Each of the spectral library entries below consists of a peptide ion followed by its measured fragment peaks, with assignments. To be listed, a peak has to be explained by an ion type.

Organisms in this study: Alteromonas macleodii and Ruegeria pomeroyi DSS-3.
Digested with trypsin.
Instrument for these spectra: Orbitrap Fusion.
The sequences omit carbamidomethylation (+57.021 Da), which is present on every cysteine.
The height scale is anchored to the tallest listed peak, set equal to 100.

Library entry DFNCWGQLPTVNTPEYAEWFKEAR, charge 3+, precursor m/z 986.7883
159.091	11 immonium W
171.112	8 int(PT-CO)
175.119	9 y1
181.097	17 int(PT-H2O)
186.087	16 int(GQ)
199.107	17 int(PT)
235.107	38 a2
246.156	21 y2
263.102	22 b2
275.080	17 int(NC)
372.166	12 int(WGQ)
375.198	10 y3
377.145	21 b3
412.218	17 int(PTVN)
503.293	10 y4
513.266	13 int(PTVNT)
537.175	23 b4
650.361	12 y5
713.345	18 y11++
836.441	16 y6
960.469	9 y16-H2O++
960.964	17 y16-NH3++
965.483	12 y7
969.472	47 y16++
1026.016	13 y17++
1026.515	18 y17++ 13C
1036.520	16 y8
1118.553	9 y19++
1199.582	16 y9
1425.679	100 y11
1526.726	19 y12
1640.771	33 y13
1937.950	18 y16
Confidence: 99%